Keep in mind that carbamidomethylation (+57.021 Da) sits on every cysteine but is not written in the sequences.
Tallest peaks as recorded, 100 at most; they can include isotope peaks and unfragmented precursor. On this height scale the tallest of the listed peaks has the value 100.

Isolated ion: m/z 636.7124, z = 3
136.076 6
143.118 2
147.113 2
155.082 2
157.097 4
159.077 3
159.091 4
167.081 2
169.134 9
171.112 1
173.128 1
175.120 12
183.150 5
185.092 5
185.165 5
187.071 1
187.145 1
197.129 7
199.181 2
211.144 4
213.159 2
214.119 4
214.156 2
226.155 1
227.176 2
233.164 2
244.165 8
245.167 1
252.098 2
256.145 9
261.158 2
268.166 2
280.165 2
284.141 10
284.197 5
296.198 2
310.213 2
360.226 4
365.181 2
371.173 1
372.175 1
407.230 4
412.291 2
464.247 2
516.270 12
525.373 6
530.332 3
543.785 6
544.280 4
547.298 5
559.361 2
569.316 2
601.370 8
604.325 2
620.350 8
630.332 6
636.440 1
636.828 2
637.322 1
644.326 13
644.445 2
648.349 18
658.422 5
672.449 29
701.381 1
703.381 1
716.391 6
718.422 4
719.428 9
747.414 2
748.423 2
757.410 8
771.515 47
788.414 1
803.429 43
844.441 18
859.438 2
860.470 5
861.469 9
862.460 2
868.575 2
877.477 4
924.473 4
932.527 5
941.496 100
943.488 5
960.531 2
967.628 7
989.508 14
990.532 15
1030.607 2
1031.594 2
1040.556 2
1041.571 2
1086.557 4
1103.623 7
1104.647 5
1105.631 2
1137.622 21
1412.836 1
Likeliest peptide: KAIVIFVPVPSLQGFHR (very high)
Formula: C92H146N24O20
Precursor mass error: +0.4 ppm
Cleavages seen: 11 of 16
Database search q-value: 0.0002
Protein: 40S ribosomal protein S7 (BJF96_g3315, A0A2J8D313)
Position in protein: 60-76
Organism: Verticillium dahliae
Stretches of unproven order: K1-V4, G14-H16
Fragment ions:
175.120  y1
516.270  y4
644.326  y5
757.410  y6
844.441  y7
941.496  y8
1040.556  y9
1137.622  y10
569.316  y10 2+
412.291  b4
525.373  b5
672.449  b6
771.515  b7
868.575  b8
967.628  b9
924.473  y8-NH3
296.198  b3-NH3
157.097  int. PS-CO
167.081  int. PS-H2O
169.134  int. VP-CO
185.092  int. PS
185.165  int. IV-CO
197.129  int. VP
213.159  int. IV
233.164  int. IF-CO
261.158  int. IF
284.197  int. AIV
360.226  int. VIF

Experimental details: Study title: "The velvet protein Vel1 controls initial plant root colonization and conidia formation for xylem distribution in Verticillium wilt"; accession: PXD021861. Organism(s): Verticillium dahliae JR2. Conditions of this sample: strain: JR2; material: mycelium; medium: potato dextrose medium; time: 72 h growth; extract: GFP-Trap affinity pull-down. Protease used: trypsin. The instrument in this experiment was Q Exactive HF. These are deconvoluted peaks, so an ion of higher charge, the precursor included, can appear at its 1+ m/z.